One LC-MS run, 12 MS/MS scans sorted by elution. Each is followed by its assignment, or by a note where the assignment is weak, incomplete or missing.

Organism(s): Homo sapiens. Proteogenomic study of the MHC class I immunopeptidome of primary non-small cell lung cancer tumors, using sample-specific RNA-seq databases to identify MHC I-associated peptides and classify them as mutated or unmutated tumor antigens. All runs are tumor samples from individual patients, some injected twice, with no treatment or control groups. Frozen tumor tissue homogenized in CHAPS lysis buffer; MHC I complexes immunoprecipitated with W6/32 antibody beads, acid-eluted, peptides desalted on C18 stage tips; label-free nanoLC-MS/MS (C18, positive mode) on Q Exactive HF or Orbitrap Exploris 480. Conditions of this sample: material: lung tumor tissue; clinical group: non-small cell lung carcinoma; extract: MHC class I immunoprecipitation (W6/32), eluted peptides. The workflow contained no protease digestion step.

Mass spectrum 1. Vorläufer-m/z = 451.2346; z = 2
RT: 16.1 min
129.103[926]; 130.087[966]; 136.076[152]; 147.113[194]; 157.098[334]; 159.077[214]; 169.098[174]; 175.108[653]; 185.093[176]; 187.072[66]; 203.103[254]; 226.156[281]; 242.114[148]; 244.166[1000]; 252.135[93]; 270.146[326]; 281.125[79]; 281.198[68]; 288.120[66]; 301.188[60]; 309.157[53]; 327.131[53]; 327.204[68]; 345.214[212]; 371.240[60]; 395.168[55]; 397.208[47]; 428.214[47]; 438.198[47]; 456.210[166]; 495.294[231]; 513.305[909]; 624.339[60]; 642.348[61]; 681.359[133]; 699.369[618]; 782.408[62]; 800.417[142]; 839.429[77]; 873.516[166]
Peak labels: 147.113 = y(1) +K, 244.166 = y(2) +P, 345.214 = y(3) +T, 513.305 = y(5) +PA, 642.348 = y(6) +E, 699.369 = y(7) +G, 800.417 = y(8) +T, 203.103 = b(2) +TT, 129.103 = y(1)-18, 130.087 = y(1)-17, 226.156 = y(2)-18, 327.204 = y(3)-18, 495.294 = y(5)-18, 624.339 = y(6)-18, 681.359 = y(7)-18, 782.408 = y(8)-18, 185.093 = b(2)-18, 242.114 = b(3)-18, 175.108 = a(2), 159.077 = internal TG, 169.098 = internal PA, 187.072 = internal GE, 252.135 = internal PAT-18, 270.146 = internal PAT, 288.120 = internal TGE
Peptide call: TTGEPATPK
ID confidence: very strong
Elemental formula: C38H64N10O15 | Species: Homo sapiens

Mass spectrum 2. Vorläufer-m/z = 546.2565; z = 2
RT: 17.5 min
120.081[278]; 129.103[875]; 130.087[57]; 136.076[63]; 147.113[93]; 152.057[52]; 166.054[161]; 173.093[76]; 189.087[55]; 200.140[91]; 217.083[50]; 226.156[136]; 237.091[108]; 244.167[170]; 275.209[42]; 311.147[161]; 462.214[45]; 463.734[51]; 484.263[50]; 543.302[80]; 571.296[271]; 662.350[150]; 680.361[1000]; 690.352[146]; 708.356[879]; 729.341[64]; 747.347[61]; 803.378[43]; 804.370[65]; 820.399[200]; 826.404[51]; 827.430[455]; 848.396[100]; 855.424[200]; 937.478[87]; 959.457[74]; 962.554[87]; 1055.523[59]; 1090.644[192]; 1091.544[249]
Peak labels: 166.054 = y(1) +M[Oxidation], 237.091 = y(2) +A, 484.263 = b(4), 571.296 = b(5) +S, 708.356 = b(6) +H, 855.424 = b(7) +F, 463.734 = b(8)^2 +A, 173.093 = y(2)-64, 690.352 = b(6)-18, 543.302 = a(5), 680.361 = a(6), 827.430 = a(7), 120.081 = imm. F
Peptide call: ARQQSHFAM[Oxidation]
ID confidence: very strong
Elemental formula: C45H70N16O14S | Species: Homo sapiens

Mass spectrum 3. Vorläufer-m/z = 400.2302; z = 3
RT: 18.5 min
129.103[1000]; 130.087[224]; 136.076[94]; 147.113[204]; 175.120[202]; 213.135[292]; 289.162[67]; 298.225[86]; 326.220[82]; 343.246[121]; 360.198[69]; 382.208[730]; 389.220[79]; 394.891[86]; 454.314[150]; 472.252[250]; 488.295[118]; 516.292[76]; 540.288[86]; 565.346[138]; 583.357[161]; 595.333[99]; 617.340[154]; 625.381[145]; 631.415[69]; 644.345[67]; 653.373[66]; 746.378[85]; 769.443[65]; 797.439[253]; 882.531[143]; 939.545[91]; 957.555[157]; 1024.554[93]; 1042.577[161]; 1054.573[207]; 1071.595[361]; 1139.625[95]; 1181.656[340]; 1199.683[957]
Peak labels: 175.120 = y(1) +R, 289.162 = y(2) +N, 516.292 = y(4) +NI, 644.345 = y(6) +GA, 1042.577 = y(9) +LRE, 797.439 = b(7), 595.333 = b(5)-17, 769.443 = a(7)
Peptide call: RLREGANINR
ID confidence: strong
Elemental formula: C48H87N21O15 | Species: Homo sapiens

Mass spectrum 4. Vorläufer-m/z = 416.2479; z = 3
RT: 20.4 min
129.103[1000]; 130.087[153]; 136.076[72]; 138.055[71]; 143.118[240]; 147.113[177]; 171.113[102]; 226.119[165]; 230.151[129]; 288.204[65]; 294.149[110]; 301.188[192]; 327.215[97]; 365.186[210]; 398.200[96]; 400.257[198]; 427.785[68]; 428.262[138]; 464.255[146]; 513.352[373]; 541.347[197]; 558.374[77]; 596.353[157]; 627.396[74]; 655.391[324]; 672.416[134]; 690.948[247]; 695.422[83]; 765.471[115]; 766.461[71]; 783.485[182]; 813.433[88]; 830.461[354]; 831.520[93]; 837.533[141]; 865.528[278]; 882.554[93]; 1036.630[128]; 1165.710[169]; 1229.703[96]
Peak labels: 147.113 = y(1) +K, 294.149 = y(2) +M[Oxidation], 365.186 = y(3) +A, 464.255 = y(4) +V, 171.113 = b(2) +AV, 327.215 = b(3) +R, 428.262 = b(4) +T, 541.347 = b(5) +L, 655.391 = b(6) +N, 783.485 = b(7) +K, 882.554 = b(8) +V, 129.103 = y(1)-18, 130.087 = y(1)-17, 230.151 = y(2)-64, 301.188 = y(3)-64, 400.257 = y(4)-64, 765.471 = b(7)-18, 766.461 = b(7)-17, 865.528 = b(8)-17, 1036.630 = b(10)-64, 143.118 = a(2), 513.352 = a(5), 627.396 = a(6)
Peptide call: AVRTLNKVAM[Oxidation]K
ID confidence: very strong
Elemental formula: C53H99N17O15S

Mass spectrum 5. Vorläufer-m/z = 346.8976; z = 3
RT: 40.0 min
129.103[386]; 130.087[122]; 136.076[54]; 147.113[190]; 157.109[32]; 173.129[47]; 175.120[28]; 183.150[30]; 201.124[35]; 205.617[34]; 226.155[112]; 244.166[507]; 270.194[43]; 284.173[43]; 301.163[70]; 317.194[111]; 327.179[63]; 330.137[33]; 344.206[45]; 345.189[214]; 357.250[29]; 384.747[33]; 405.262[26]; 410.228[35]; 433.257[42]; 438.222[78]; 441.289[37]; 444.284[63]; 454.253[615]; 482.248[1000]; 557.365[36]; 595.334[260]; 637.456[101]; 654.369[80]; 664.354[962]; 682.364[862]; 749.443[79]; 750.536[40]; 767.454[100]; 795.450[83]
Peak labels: 147.113 = y(1) +K, 244.166 = y(4)^2 +LLN, 270.194 = b(2) +RL, 129.103 = y(1)-18, 130.087 = y(1)-17, 284.173 = y(5)-17^2
Peptide call: RLKGPLLNK
ID confidence: weak
Not ruled out: KPKARLTPK (very weak)

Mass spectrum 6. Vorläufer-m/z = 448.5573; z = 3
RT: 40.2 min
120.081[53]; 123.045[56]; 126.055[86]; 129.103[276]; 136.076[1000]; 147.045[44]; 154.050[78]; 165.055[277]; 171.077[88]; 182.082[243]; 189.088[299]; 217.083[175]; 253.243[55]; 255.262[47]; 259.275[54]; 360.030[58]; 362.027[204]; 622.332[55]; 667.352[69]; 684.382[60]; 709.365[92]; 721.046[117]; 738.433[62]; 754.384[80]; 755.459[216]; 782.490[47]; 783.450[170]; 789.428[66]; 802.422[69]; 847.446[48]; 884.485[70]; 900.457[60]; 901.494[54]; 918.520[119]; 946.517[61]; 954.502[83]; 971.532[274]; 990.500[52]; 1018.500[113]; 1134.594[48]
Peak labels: 182.082 = y(1) +Y, 217.083 = b(2) +SE, 900.457 = b(8), 754.384 = b(7)-18, 189.088 = a(2), 136.076 = imm. Y
Peptide call: SEAERKAQVYY
ID confidence: strong
Elemental formula: C59H90N16O20 | Species: Homo sapiens

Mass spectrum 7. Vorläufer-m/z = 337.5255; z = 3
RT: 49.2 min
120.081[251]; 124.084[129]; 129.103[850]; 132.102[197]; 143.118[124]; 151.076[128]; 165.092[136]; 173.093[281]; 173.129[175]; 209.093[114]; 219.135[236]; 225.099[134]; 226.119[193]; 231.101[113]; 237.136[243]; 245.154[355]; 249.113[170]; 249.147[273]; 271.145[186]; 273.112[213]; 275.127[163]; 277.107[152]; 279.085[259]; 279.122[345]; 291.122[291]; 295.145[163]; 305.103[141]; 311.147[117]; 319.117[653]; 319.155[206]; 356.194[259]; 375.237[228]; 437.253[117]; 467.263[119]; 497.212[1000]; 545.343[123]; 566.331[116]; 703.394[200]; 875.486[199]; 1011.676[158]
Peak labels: 132.102 = y(1) +I, 219.135 = y(2) +S, 356.194 = y(3) +H, 437.253 = y(4)-18, 173.093 = a(2)
Peptide call: AENKLVHSI
ID confidence: strong
Elemental formula: C44H75N13O14 | Species: Homo sapiens

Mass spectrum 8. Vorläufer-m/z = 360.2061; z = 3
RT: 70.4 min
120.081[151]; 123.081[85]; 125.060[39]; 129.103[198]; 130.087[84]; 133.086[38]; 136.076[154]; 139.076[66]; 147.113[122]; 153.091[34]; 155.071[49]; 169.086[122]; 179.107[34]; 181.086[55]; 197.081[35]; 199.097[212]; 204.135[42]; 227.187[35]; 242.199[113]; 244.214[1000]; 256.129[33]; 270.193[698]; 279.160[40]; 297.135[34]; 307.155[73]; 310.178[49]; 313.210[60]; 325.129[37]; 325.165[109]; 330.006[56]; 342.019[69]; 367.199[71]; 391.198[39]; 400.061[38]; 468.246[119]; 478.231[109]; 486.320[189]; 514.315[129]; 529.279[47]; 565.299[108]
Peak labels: 147.113 = y(1) +K, 310.178 = y(2) +Y, 367.199 = y(3) +G, 468.246 = y(4) +T, 565.299 = y(5) +P, 270.193 = b(2) +RL, 514.315 = b(4) +PF, 129.103 = y(1)-18, 130.087 = y(1)-17, 242.199 = a(2), 486.320 = a(4), 256.129 = internal PTG, 120.081 = imm. F, 136.076 = imm. Y
Peptide call: RLPFPTGYK
ID confidence: very strong
Elemental formula: C52H79N13O12 | Species: Homo sapiens

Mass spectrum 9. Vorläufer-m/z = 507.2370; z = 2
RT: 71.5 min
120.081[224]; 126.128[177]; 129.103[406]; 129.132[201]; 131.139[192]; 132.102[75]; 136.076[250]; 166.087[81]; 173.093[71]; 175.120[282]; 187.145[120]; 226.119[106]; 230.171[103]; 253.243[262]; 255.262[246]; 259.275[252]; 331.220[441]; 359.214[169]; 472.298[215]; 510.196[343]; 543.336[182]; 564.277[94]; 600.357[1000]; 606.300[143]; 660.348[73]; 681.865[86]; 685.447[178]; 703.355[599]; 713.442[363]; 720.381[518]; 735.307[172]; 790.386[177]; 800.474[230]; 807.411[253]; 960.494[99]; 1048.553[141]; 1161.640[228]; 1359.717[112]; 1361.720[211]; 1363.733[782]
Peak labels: 166.087 = y(1) +F, 510.196 = b(5), 735.307 = b(7) +PQ, 120.081 = imm. F
Peptide call: HEAGDPQLF
ID confidence: strong
Elemental formula: C45H64N12O15 | Species: Homo sapiens

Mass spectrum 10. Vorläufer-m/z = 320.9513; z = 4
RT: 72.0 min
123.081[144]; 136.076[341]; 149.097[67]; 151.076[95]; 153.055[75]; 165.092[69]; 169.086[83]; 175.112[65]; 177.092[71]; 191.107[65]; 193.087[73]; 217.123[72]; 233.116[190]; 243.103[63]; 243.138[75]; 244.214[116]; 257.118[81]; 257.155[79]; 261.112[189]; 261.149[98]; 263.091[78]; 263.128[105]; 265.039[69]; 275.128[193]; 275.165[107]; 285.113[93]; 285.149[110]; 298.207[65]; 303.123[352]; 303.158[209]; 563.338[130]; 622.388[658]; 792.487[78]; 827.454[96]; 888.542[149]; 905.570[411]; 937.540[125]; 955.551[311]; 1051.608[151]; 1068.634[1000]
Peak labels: 905.570 = y(7), 1068.634 = y(8) +Y, 888.542 = y(7)-17, 1051.608 = y(8)-17, 136.076 = imm. Y
Peptide call: VIYGRYLRKL
ID confidence: weak

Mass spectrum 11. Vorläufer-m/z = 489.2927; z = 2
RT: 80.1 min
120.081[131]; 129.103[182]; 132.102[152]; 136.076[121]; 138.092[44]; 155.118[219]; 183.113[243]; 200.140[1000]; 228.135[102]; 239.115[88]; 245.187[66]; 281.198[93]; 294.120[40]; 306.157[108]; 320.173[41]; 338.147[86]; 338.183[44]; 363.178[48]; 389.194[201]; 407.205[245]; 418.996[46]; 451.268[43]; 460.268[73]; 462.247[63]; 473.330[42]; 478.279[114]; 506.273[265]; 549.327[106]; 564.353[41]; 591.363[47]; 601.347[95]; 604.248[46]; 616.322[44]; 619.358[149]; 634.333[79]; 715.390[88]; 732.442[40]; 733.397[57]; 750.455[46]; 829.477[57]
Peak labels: 132.102 = y(1) +I, 245.187 = y(2) +I, 750.455 = y(7), 228.135 = b(2) +NL, 634.333 = b(6), 733.397 = b(7) +V, 564.353 = y(5)-18, 732.442 = y(7)-18, 616.322 = b(6)-18, 715.390 = b(7)-18, 200.140 = a(2), 306.157 = internal PAH, 320.173 = internal HTV-18, 338.183 = internal HTV, 407.205 = internal PAHT, 451.268 = internal HTVI, 506.273 = internal PAHTV, 619.358 = internal PAHTVI
Peptide call: NLPAHTVII
ID confidence: very strong
Elemental formula: C45H76N12O12 | Species: Homo sapiens

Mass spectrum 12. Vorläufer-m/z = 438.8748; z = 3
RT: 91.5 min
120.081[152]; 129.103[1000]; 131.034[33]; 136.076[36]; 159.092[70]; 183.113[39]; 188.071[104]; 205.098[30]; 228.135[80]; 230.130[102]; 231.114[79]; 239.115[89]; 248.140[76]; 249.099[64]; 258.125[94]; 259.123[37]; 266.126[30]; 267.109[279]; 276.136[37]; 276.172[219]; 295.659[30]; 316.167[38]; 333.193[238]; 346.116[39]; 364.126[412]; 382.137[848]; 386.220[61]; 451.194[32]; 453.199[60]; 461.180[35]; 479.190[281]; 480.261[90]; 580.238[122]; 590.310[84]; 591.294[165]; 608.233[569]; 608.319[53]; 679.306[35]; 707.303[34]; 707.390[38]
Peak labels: 205.098 = y(1) +W, 333.193 = y(2) +K, 480.261 = y(3) +F, 608.319 = y(4) +Q, 707.390 = y(5) +V, 267.109 = b(2) +HE, 382.137 = b(3) +D, 479.190 = b(4) +P, 608.233 = b(5) +E, 707.303 = b(6) +V, 316.167 = y(2)-17, 590.310 = y(4)-18, 591.294 = y(4)-17, 249.099 = b(2)-18, 364.126 = b(3)-18, 461.180 = b(4)-18, 239.115 = a(2), 451.194 = a(4), 580.238 = a(5), 679.306 = a(6), 228.135 = internal VQ, 248.140 = internal QF-28, 276.136 = internal QF, 276.172 = internal FK, 120.081 = imm. F, 159.092 = imm. W
Peptide call: HEDPEVQFKW
ID confidence: very strong
Elemental formula: C61H83N15O18 | Species: Homo sapiens